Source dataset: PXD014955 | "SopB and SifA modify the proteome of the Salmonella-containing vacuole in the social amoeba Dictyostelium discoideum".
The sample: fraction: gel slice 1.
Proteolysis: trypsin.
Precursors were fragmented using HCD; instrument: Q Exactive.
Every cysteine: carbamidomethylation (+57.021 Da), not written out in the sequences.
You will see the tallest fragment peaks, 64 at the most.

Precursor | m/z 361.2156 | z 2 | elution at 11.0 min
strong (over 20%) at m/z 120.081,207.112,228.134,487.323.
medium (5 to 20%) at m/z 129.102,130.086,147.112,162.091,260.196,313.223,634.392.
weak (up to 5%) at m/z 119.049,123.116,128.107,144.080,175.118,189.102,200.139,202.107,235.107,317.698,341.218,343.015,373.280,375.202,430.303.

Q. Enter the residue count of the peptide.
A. Residue count: 7.

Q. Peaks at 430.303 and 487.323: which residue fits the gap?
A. The residue mass of glycine (G) is 57.021, which matches the gap of 57.020.

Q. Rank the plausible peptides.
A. SFGGLIK 0.99

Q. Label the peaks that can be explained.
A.
imm. F	120.08
y1-H2O	129.10
y1-NH3	130.09
y1	147.11
a2	207.11
int GGL	228.13
b2	235.11
y2	260.20
y6²⁺	317.70
int GGLI	341.22
y3	373.28
int FGGL	375.20
y4	430.30
y5	487.32
y6	634.39

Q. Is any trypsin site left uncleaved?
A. None present.